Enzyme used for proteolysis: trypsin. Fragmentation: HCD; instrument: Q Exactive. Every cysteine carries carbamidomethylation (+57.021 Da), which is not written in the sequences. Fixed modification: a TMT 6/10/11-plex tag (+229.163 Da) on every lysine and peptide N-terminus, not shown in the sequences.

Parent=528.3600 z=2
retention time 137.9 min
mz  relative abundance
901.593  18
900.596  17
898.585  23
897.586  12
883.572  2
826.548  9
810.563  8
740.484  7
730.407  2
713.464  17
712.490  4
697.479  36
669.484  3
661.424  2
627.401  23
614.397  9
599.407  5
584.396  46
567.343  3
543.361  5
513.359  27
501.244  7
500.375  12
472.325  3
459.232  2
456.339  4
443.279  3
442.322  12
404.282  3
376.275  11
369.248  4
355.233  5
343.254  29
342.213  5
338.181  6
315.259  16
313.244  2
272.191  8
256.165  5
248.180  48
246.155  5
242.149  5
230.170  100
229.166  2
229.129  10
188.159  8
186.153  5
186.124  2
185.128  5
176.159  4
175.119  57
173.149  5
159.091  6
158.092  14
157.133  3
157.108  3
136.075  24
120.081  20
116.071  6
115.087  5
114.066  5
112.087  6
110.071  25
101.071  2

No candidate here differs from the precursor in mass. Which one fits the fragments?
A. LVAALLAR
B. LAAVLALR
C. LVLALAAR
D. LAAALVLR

A (LVAALLAR). In terms of matched b and y ions, the counts are 12 for A, 6 for B, 7 for C and 3 for D.

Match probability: 0.99
Fragment annotation: 175.119 [y1 +R] | 246.155 [y2 +A] | 472.325 [y4 +LL] | 543.361 [y5 +A] | 614.397 [y6 +A] | 713.464 [y7 +V] | 343.254 [b1 +L] | 442.322 [b2 +V] | 513.359 [b3 +A] | 584.396 [b4 +A] | 697.479 [b5 +L] | 810.563 [b6 +L] | 157.108 [y1-18] | 158.092 [y1-17] | 229.129 [y2-17] | 342.213 [y3-17] | 315.259 [a1] | 669.484 [a5] | 242.149 [VAA internal] | 256.165 [AAL internal] | 355.233 [VAAL internal] | 369.248 [AALL internal] | 112.087 [imm(R-17)] | 230.170 [tag ion]